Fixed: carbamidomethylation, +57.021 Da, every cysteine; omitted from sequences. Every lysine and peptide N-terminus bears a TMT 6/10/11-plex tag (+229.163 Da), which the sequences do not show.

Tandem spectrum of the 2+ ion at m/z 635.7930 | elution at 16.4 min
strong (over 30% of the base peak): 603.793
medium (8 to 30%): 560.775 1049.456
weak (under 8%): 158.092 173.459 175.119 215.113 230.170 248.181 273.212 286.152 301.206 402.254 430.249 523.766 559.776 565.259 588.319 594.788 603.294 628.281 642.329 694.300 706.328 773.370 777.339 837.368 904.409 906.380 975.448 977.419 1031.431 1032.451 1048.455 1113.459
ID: AEM[+15.9949]EMMAGR
Chance of being right: 90%
Calculated monoisotopic mass: 1269.5719 Da
Fragment ions:
  175.12 y1
  565.26 y5
  694.30 y6
  301.21 b1
  430.25 b2
  706.33 b4
  837.37 b5
  158.09 y1-NH3
  215.11 y2-NH3
  286.15 y3-NH3
  777.34 y7-CH4SO
  906.38 y8-CH4SO
  642.33 b4-CH4SO
  773.37 b5-CH4SO
  904.41 b6-CH4SO
  975.45 b7-CH4SO
  273.21 a1
  402.25 a2
  603.79 parent-CH4SO 2+
  230.17 whole tag

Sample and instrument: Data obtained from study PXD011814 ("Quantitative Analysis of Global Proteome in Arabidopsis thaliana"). The analysed material came from Arabidopsis thaliana. Experimental condition: material: seedling. Protease: trypsin. Instrument: Q Exactive; fragmentation: HCD.